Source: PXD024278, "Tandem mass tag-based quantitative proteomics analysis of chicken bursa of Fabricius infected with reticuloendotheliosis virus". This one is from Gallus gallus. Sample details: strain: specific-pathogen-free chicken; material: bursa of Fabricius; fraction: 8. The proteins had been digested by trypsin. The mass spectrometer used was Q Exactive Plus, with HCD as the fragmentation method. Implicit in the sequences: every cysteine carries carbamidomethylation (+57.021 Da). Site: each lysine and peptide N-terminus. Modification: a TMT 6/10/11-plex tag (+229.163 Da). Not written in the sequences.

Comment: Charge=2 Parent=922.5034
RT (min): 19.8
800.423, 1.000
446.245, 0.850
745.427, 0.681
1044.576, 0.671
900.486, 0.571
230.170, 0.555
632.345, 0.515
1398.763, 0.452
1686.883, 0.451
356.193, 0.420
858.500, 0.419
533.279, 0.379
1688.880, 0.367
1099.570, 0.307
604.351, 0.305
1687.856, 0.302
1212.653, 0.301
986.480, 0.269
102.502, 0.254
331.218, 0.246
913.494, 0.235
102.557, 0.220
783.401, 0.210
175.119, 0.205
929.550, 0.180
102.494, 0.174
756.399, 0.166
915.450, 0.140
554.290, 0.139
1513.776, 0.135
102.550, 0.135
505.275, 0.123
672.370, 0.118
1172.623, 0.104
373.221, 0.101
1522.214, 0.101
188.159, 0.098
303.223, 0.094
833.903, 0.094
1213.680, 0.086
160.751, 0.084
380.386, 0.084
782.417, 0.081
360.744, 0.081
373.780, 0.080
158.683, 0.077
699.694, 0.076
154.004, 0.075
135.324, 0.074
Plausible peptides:
1. TDSVIIADQTPTPTR, 99%
Calculated mass: 1842.9890 Da
Error: +1.8 ppm
Intensity explained: 72%
Bonds covered: 11 of 14
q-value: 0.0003
Protein: Cyclic AMP-dependent transcription factor ATF-7 (ATF7, A0A1D5PF49)
Residues: 42-56
Organism: Gallus gallus
Observed mass: 1842.992 Da
Order not shown by the fragments: T10-T12, P13-T14
Annotation: 175.119: y1, 230.170: tag ion, 303.223: a1, 331.218: b1, 356.193: y3-NH3, 373.221: y3, 446.245: b2, 505.275: a3, 533.279: b3, 554.290: y5-NH3, 604.351: a4, 632.345: b4, 672.370: y6, 745.427: b5, 782.417: y7-H2O, 783.401: y7-NH3, 800.423: y7, 858.500: b6, 913.494: prec-H2O++, 915.450: y8, 929.550: b7, 986.480: y9, 1044.576: b8, 1099.570: y10, 1172.623: b9, 1212.653: y11, 1398.763: y13, 1513.776: y14